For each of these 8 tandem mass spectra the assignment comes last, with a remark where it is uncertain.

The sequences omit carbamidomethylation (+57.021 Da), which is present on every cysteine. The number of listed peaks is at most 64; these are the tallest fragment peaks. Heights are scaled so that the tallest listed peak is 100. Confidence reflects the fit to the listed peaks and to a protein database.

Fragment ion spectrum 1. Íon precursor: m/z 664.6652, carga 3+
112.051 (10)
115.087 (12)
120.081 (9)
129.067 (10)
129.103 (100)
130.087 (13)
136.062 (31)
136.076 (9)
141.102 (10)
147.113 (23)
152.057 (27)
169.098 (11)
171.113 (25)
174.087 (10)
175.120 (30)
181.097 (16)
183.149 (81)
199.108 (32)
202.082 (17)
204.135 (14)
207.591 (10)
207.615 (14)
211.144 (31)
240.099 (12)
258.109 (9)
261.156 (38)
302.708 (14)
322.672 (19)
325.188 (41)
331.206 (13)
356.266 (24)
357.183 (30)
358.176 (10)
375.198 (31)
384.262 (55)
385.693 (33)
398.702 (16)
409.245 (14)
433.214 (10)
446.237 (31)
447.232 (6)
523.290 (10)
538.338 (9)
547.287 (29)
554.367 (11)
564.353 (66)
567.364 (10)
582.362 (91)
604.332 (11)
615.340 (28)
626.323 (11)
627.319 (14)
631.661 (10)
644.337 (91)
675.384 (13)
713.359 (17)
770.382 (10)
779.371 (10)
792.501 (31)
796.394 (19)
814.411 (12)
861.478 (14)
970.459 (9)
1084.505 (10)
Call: KVGVPTPINSSTS[Phospho]PTANGGK (prob. 95%)
Bonds covered: 10 of 19 | Residues the ladder does not order: K1-V4, P5-T6, P7-I8, N9-S13
Explained peaks:
112.051 (10) (?)
115.087 (12) (?)
120.081 (9) (?)
129.067 (10) (?)
129.103 (100) (y1-H2O)
130.087 (13) (y1-NH3)
136.062 (31) (?)
136.076 (9) (?)
141.102 (10) (?)
147.113 (23) (y1)
152.057 (27) (?)
169.098 (11) (?)
171.113 (25) (int. PT-CO)
174.087 (10) (int. NS-CO)
175.120 (30) (?)
181.097 (16) (int. PT-H2O)
183.149 (81) (?)
199.108 (32) (int. PT)
202.082 (17) (int. NS)
204.135 (14) (y2)
207.591 (10) (?)
207.615 (14) (?)
211.144 (31) (b2-NH3)
240.099 (12) (?)
258.109 (9) (?)
261.156 (38) (y3)
302.708 (14) (?)
322.672 (19) (y7 2+)
325.188 (41) (int. PIN)
331.206 (13) (b7-H2O 2+)
356.266 (24) (a4)
357.183 (30) (y8-H3PO4 2+)
358.176 (10) (y4-NH3)
375.198 (31) (y4)
384.262 (55) (b4)
385.693 (33) (?)
398.702 (16) (?)
409.245 (14) (int. PTPI)
433.214 (10) (?)
446.237 (31) (y5)
447.232 (6) (?)
523.290 (10) (int. PTPIN)
538.338 (9) (?)
547.287 (29) (y6)
554.367 (11) (a6)
564.353 (66) (b6-H2O)
567.364 (10) (?)
582.362 (91) (b6)
604.332 (11) (?)
615.340 (28) (?)
626.323 (11) (y7-H2O)
627.319 (14) (?)
631.661 (10) (?)
644.337 (91) (y7)
675.384 (13) (?)
713.359 (17) (y8-H3PO4)
770.382 (10) (?)
779.371 (10) (?)
792.501 (31) (b8)
796.394 (19) (?)
814.411 (12) (y9-H3PO4)
861.478 (14) (?)
970.459 (9) (?)
1084.505 (10) (?)

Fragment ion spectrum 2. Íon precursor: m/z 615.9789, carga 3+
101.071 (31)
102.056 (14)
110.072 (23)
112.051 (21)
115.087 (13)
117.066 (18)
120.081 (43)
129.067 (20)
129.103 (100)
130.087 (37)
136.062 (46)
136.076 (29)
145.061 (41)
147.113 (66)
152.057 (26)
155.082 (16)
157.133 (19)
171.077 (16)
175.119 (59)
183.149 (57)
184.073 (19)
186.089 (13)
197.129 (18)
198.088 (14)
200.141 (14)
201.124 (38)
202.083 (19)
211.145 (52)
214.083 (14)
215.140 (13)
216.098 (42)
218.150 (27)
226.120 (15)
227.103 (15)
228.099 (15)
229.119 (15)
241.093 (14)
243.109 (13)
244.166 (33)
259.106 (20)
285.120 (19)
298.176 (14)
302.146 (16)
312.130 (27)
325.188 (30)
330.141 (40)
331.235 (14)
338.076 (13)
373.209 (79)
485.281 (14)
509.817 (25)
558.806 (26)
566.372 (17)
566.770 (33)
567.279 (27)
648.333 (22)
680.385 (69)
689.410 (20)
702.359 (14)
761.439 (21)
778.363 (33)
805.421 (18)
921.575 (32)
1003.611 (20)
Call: SGGGAISQSPIIPNRS[Phospho]PK (prob. 99%)
Bonds covered: 8 of 17 | Residues the ladder does not order: S1-G2, S7-I12, P13-S16
Explained peaks:
101.071 (31) (immonium Q)
102.056 (14) (?)
110.072 (23) (?)
112.051 (21) (?)
115.087 (13) (?)
117.066 (18) (a2)
120.081 (43) (?)
129.067 (20) (?)
129.103 (100) (y1-H2O)
130.087 (37) (y1-NH3)
136.062 (46) (?)
136.076 (29) (?)
145.061 (41) (b2)
147.113 (66) (y1)
152.057 (26) (?)
155.082 (16) (?)
157.133 (19) (?)
171.077 (16) (?)
175.119 (59) (?)
183.149 (57) (?)
184.073 (19) (b3-H2O)
186.089 (13) (int. GGA)
197.129 (18) (?)
198.088 (14) (?)
200.141 (14) (?)
201.124 (38) (?)
202.083 (19) (b3)
211.145 (52) (?)
214.083 (14) (?)
215.140 (13) (?)
216.098 (42) (?)
218.150 (27) (?)
226.120 (15) (?)
227.103 (15) (?)
228.099 (15) (?)
229.119 (15) (?)
241.093 (14) (b4-H2O)
243.109 (13) (int. GGGA)
244.166 (33) (y2)
259.106 (20) (b4)
285.120 (19) (?)
298.176 (14) (int. SPI)
302.146 (16) (a5)
312.130 (27) (b5-H2O)
325.188 (30) (int. IPN)
330.141 (40) (b5)
331.235 (14) (?)
338.076 (13) (?)
373.209 (79) (?)
485.281 (14) (?)
509.817 (25) (?)
558.806 (26) (?)
566.372 (17) (?)
566.770 (33) (?)
567.279 (27) (?)
648.333 (22) (?)
680.385 (69) (y6-H3PO4)
689.410 (20) (?)
702.359 (14) (y12 2+)
761.439 (21) (?)
778.363 (33) (y6)
805.421 (18) (?)
921.575 (32) (?)
1003.611 (20) (y9-H3PO4)

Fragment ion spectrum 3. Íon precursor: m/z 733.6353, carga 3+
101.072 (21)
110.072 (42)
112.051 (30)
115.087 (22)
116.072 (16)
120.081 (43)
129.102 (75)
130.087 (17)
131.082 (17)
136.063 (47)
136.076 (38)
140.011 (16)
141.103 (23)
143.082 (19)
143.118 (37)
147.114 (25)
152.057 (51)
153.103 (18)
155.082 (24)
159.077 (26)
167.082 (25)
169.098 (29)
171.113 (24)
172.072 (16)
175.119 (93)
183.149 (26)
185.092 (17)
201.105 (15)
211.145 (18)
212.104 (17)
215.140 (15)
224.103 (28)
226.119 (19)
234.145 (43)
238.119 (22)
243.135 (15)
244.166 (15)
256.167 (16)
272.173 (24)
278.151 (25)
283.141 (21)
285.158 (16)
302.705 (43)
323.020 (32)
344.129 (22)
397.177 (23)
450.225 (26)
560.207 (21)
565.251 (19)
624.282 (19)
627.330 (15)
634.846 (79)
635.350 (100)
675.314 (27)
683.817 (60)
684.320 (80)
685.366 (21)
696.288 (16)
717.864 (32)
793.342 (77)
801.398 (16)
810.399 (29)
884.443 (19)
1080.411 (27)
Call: SAS[Phospho]PGQNLNGLGDDPMDTDSK (prob. 85%)
Bonds covered: 8 of 20 | Residues the ladder does not order: S1-A2, S3-L11, G12-D14, T18-D19
Explained peaks:
101.072 (21) (immonium Q)
110.072 (42) (?)
112.051 (30) (?)
115.087 (22) (?)
116.072 (16) (?)
120.081 (43) (?)
129.102 (75) (y1-H2O)
130.087 (17) (y1-NH3)
131.082 (17) (a2)
136.063 (47) (?)
136.076 (38) (?)
140.011 (16) (?)
141.103 (23) (?)
143.082 (19) (?)
143.118 (37) (?)
147.114 (25) (y1)
152.057 (51) (?)
153.103 (18) (?)
155.082 (24) (?)
159.077 (26) (b2)
167.082 (25) (?)
169.098 (29) (?)
171.113 (24) (?)
172.072 (16) (?)
175.119 (93) (?)
183.149 (26) (?)
185.092 (17) (?)
201.105 (15) (?)
211.145 (18) (?)
212.104 (17) (?)
215.140 (15) (?)
224.103 (28) (?)
226.119 (19) (?)
234.145 (43) (y2)
238.119 (22) (?)
243.135 (15) (?)
244.166 (15) (?)
256.167 (16) (?)
272.173 (24) (?)
278.151 (25) (?)
283.141 (21) (?)
285.158 (16) (?)
302.705 (43) (?)
323.020 (32) (?)
344.129 (22) (?)
397.177 (23) (y7 2+)
450.225 (26) (y4)
560.207 (21) (?)
565.251 (19) (y5)
624.282 (19) (b7-H3PO4)
627.330 (15) (?)
634.846 (79) (?)
635.350 (100) (?)
675.314 (27) (?)
683.817 (60) (?)
684.320 (80) (?)
685.366 (21) (?)
696.288 (16) (y6)
717.864 (32) (?)
793.342 (77) (y7)
801.398 (16) (?)
810.399 (29) (?)
884.443 (19) (?)
1080.411 (27) (y10)

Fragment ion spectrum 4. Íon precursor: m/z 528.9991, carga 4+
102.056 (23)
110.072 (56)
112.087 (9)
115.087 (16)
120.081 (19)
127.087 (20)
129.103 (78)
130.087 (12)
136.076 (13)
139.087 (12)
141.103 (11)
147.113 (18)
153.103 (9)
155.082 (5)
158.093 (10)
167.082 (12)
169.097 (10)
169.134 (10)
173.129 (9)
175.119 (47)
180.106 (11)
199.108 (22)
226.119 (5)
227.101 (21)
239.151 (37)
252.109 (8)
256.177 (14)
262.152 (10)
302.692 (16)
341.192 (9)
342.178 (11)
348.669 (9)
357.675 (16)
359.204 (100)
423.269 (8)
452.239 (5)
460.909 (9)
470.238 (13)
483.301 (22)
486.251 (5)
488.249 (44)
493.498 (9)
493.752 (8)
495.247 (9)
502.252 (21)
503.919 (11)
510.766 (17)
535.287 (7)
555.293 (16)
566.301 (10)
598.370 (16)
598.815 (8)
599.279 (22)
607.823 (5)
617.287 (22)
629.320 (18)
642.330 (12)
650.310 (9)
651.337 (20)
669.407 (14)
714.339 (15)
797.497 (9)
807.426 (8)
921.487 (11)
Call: VRPSDRYEKTS[Phospho]PEEPSR (prob. 65%); or VRPSDRYEKT[Phospho]SPEEPSR (prob. 35%)
Explained peaks for the leading candidate:
102.056 (23) (immonium E)
110.072 (56) (?)
112.087 (9) (immonium R-NH3)
115.087 (16) (?)
120.081 (19) (b2-NH3 2+)
127.087 (20) (?)
129.103 (78) (?)
130.087 (12) (?)
136.076 (13) (immonium Y)
139.087 (12) (?)
141.103 (11) (?)
147.113 (18) (?)
153.103 (9) (?)
155.082 (5) (?)
158.093 (10) (y1-NH3)
167.082 (12) (?)
169.097 (10) (?)
169.134 (10) (?)
173.129 (9) (?)
175.119 (47) (y1)
180.106 (11) (y3 2+)
199.108 (22) (int. PE-CO)
226.119 (5) (?)
227.101 (21) (int. PE)
239.151 (37) (b2-NH3)
252.109 (8) (?)
256.177 (14) (b2)
262.152 (10) (y2)
302.692 (16) (?)
341.192 (9) (y3-H2O)
342.178 (11) (y3-NH3)
348.669 (9) (y6-H2O 2+)
357.675 (16) (y6 2+)
359.204 (100) (y3)
423.269 (8) (?)
452.239 (5) (?)
460.909 (9) (?)
470.238 (13) (y4-H2O)
483.301 (22) (?)
486.251 (5) (?)
488.249 (44) (y4)
493.498 (9) (?)
493.752 (8) (?)
495.247 (9) (?)
502.252 (21) (b8 2+)
503.919 (11) (?)
510.766 (17) (?)
535.287 (7) (?)
555.293 (16) (b5)
566.301 (10) (b9 2+)
598.370 (16) (?)
598.815 (8) (?)
599.279 (22) (y5-H2O)
607.823 (5) (b10-H2O 2+)
617.287 (22) (y5)
629.320 (18) (?)
642.330 (12) (?)
650.310 (9) (?)
651.337 (20) (b11-H3PO4 2+)
669.407 (14) (?)
714.339 (15) (y6)
797.497 (9) (?)
807.426 (8) (?)
921.487 (11) (?)

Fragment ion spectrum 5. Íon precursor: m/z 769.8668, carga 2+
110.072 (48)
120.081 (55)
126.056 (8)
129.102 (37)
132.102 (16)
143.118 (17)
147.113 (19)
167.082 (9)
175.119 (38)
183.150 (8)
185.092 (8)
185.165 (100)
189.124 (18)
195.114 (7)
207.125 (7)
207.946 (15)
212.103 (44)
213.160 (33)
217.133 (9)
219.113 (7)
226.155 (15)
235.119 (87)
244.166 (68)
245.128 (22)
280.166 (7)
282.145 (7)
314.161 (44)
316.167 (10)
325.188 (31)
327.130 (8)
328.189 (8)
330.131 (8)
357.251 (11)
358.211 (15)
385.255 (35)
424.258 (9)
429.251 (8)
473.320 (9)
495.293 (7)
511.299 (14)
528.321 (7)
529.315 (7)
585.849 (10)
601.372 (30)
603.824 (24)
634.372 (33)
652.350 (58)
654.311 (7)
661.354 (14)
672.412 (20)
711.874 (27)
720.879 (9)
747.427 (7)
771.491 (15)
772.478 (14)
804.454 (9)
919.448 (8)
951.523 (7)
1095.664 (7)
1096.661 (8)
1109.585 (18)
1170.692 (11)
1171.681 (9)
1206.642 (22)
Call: HPPSAFGHVGS[Phospho]PLR (prob. 98%)
Bonds covered: 3 of 13 | Residues the ladder does not order: H1-P2, P3-S11, P12-L13
Explained peaks:
110.072 (48) (immonium H)
120.081 (55) (immonium F)
126.056 (8) (?)
129.102 (37) (?)
132.102 (16) (?)
143.118 (17) (?)
147.113 (19) (?)
167.082 (9) (?)
175.119 (38) (y1)
183.150 (8) (?)
185.092 (8) (?)
185.165 (100) (?)
189.124 (18) (?)
195.114 (7) (?)
207.125 (7) (a2)
207.946 (15) (?)
212.103 (44) (?)
213.160 (33) (?)
217.133 (9) (?)
219.113 (7) (?)
226.155 (15) (?)
235.119 (87) (b2)
244.166 (68) (?)
245.128 (22) (?)
280.166 (7) (?)
282.145 (7) (int. PPS)
314.161 (44) (b3-H2O)
316.167 (10) (?)
325.188 (31) (?)
327.130 (8) (?)
328.189 (8) (?)
330.131 (8) (?)
357.251 (11) (?)
358.211 (15) (?)
385.255 (35) (y3)
424.258 (9) (?)
429.251 (8) (?)
473.320 (9) (?)
495.293 (7) (?)
511.299 (14) (y5-H3PO4)
528.321 (7) (?)
529.315 (7) (?)
585.849 (10) (?)
601.372 (30) (?)
603.824 (24) (y12-H3PO4 2+)
634.372 (33) (?)
652.350 (58) (y13-H3PO4 2+)
654.311 (7) (?)
661.354 (14) (?)
672.412 (20) (?)
711.874 (27) (?)
720.879 (9) (precursor-H3PO4 2+)
747.427 (7) (y7-H3PO4)
771.491 (15) (?)
772.478 (14) (?)
804.454 (9) (y8-H3PO4)
919.448 (8) (?)
951.523 (7) (y9-H3PO4)
1095.664 (7) (?)
1096.661 (8) (?)
1109.585 (18) (y11-H3PO4)
1170.692 (11) (?)
1171.681 (9) (?)
1206.642 (22) (y12-H3PO4)

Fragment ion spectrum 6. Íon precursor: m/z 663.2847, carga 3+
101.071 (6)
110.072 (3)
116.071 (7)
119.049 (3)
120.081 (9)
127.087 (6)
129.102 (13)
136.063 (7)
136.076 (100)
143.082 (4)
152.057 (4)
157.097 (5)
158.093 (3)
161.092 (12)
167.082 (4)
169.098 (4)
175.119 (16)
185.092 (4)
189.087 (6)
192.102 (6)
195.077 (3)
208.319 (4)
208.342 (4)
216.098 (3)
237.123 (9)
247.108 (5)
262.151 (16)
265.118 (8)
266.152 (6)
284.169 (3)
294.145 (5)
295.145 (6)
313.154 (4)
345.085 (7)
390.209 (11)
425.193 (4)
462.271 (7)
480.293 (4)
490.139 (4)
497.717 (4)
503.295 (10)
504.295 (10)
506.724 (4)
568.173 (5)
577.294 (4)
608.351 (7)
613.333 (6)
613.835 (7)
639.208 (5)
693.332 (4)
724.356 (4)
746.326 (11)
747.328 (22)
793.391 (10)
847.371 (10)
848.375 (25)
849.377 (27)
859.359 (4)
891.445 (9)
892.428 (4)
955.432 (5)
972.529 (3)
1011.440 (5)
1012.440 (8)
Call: TSPS[Phospho]QTSSIKS[Phospho]FDLSSR (prob. 20%); or TSPSQTSS[Phospho]IKS[Phospho]FDLSSR (prob. 15%); or TS[Phospho]PSQTSSIKS[Phospho]FDLSSR (prob. 10%); or TSPSQTS[Phospho]SIKS[Phospho]FDLSSR (prob. 10%)
Explained peaks for the leading candidate:
101.071 (6) (immonium Q)
110.072 (3) (?)
116.071 (7) (?)
119.049 (3) (?)
120.081 (9) (immonium F)
127.087 (6) (?)
129.102 (13) (?)
136.063 (7) (?)
136.076 (100) (?)
143.082 (4) (?)
152.057 (4) (?)
157.097 (5) (?)
158.093 (3) (y1-NH3)
161.092 (12) (a2)
167.082 (4) (?)
169.098 (4) (?)
175.119 (16) (y1)
185.092 (4) (?)
189.087 (6) (b2)
192.102 (6) (?)
195.077 (3) (?)
208.319 (4) (?)
208.342 (4) (?)
216.098 (3) (?)
237.123 (9) (?)
247.108 (5) (?)
262.151 (16) (y2)
265.118 (8) (?)
266.152 (6) (?)
284.169 (3) (?)
294.145 (5) (?)
295.145 (6) (?)
313.154 (4) (?)
345.085 (7) (?)
390.209 (11) (?)
425.193 (4) (?)
462.271 (7) (y4)
480.293 (4) (?)
490.139 (4) (?)
497.717 (4) (?)
503.295 (10) (?)
504.295 (10) (?)
506.724 (4) (?)
568.173 (5) (?)
577.294 (4) (y5)
608.351 (7) (?)
613.333 (6) (?)
613.835 (7) (?)
639.208 (5) (?)
693.332 (4) (?)
724.356 (4) (y6)
746.326 (11) (?)
747.328 (22) (?)
793.391 (10) (y7-H3PO4)
847.371 (10) (?)
848.375 (25) (?)
849.377 (27) (?)
859.359 (4) (?)
891.445 (9) (?)
892.428 (4) (?)
955.432 (5) (?)
972.529 (3) (?)
1011.440 (5) (?)
1012.440 (8) (?)

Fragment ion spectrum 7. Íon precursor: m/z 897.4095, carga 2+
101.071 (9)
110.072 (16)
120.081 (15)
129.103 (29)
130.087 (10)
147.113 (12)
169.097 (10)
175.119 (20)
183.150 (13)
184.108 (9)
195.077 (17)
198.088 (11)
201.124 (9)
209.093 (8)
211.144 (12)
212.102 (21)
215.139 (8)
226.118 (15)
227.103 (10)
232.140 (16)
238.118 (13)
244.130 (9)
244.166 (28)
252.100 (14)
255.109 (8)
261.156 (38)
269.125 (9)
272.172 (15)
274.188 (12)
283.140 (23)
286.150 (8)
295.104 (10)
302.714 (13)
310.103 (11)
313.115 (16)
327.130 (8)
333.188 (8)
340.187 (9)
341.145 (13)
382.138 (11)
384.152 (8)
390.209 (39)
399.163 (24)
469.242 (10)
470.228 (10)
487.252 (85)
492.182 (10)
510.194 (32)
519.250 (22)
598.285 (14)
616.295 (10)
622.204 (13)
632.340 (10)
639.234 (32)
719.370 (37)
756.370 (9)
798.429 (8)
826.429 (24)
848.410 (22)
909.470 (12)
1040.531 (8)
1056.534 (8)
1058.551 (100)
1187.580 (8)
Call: NPGQGSVFT[Phospho]PIEPENK (prob. 95%)
Bonds covered: 7 of 15 | Residues the ladder does not order: N1-P2, Q4-T9, P10-I11, P13-E14
Explained peaks:
101.071 (9) (immonium Q)
110.072 (16) (?)
120.081 (15) (immonium F)
129.103 (29) (y1-H2O)
130.087 (10) (y1-NH3)
147.113 (12) (y1)
169.097 (10) (?)
175.119 (20) (?)
183.150 (13) (?)
184.108 (9) (a2)
195.077 (17) (b2-NH3)
198.088 (11) (?)
201.124 (9) (?)
209.093 (8) (?)
211.144 (12) (?)
212.102 (21) (b2)
215.139 (8) (?)
226.118 (15) (?)
227.103 (10) (?)
232.140 (16) (?)
238.118 (13) (?)
244.130 (9) (y2-NH3)
244.166 (28) (?)
252.100 (14) (b3-NH3)
255.109 (8) (?)
261.156 (38) (y2)
269.125 (9) (b3)
272.172 (15) (?)
274.188 (12) (?)
283.140 (23) (int. PGQ)
286.150 (8) (?)
295.104 (10) (?)
302.714 (13) (?)
310.103 (11) (?)
313.115 (16) (?)
327.130 (8) (?)
333.188 (8) (?)
340.187 (9) (int. PIE)
341.145 (13) (int. PEN)
382.138 (11) (?)
384.152 (8) (?)
390.209 (39) (?)
399.163 (24) (?)
469.242 (10) (y4-H2O)
470.228 (10) (y4-NH3)
487.252 (85) (y4)
492.182 (10) (?)
510.194 (32) (?)
519.250 (22) (?)
598.285 (14) (y5-H2O)
616.295 (10) (y5)
622.204 (13) (?)
632.340 (10) (?)
639.234 (32) (?)
719.370 (37) (?)
756.370 (9) (?)
798.429 (8) (?)
826.429 (24) (y7)
848.410 (22) (?)
909.470 (12) (y8-H3PO4)
1040.531 (8) (?)
1056.534 (8) (y9-H3PO4)
1058.551 (100) (?)
1187.580 (8) (?)

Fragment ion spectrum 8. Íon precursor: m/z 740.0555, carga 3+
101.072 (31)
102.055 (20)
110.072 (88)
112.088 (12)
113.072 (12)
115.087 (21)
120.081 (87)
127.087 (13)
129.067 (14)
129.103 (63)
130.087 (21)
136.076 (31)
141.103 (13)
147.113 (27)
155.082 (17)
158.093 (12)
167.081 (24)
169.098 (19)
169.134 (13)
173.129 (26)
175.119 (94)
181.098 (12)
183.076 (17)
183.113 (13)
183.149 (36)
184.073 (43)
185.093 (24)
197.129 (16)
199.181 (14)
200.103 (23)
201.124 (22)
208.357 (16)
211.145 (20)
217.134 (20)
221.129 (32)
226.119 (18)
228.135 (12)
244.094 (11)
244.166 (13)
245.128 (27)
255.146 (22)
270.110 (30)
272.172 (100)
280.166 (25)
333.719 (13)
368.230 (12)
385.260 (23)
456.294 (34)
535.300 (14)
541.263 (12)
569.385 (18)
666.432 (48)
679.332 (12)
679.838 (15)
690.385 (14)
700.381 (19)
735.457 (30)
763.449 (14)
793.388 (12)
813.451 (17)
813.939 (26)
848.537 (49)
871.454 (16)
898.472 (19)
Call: FPLPSLGADSSSLIS[Phospho]PLALPR (prob. 99%)
Bonds covered: 8 of 20 | Residues the ladder does not order: F1-P2, L3-D9, S10-S15
Explained peaks:
101.072 (31) (?)
102.055 (20) (?)
110.072 (88) (?)
112.088 (12) (immonium R-NH3)
113.072 (12) (?)
115.087 (21) (?)
120.081 (87) (immonium F)
127.087 (13) (?)
129.067 (14) (?)
129.103 (63) (?)
130.087 (21) (?)
136.076 (31) (?)
141.103 (13) (?)
147.113 (27) (?)
155.082 (17) (?)
158.093 (12) (y1-NH3)
167.081 (24) (?)
169.098 (19) (?)
169.134 (13) (?)
173.129 (26) (?)
175.119 (94) (y1)
181.098 (12) (?)
183.076 (17) (?)
183.113 (13) (?)
183.149 (36) (?)
184.073 (43) (?)
185.093 (24) (?)
197.129 (16) (?)
199.181 (14) (?)
200.103 (23) (?)
201.124 (22) (?)
208.357 (16) (?)
211.145 (20) (?)
217.134 (20) (a2)
221.129 (32) (?)
226.119 (18) (?)
228.135 (12) (?)
244.094 (11) (int. GAD)
244.166 (13) (?)
245.128 (27) (b2)
255.146 (22) (y2-NH3)
270.110 (30) (?)
272.172 (100) (y2)
280.166 (25) (?)
333.719 (13) (y6 2+)
368.230 (12) (y3-NH3)
385.260 (23) (y3)
456.294 (34) (y4)
535.300 (14) (?)
541.263 (12) (int. PSLGAD)
569.385 (18) (y5)
666.432 (48) (y6)
679.332 (12) (?)
679.838 (15) (?)
690.385 (14) (?)
700.381 (19) (?)
735.457 (30) (y7-H3PO4)
763.449 (14) (?)
793.388 (12) (?)
813.451 (17) (?)
813.939 (26) (?)
848.537 (49) (y8-H3PO4)
871.454 (16) (?)
898.472 (19) (b9)

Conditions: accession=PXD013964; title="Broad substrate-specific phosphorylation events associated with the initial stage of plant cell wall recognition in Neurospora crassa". Sampled organism(s): Neurospora crassa. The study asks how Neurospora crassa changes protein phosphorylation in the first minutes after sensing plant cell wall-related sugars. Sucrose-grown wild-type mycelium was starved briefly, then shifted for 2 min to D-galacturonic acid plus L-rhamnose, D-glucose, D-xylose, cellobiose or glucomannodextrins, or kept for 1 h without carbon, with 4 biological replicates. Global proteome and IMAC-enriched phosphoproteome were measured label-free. Digestion protease: trypsin. The mass spectrometer was Q Exactive.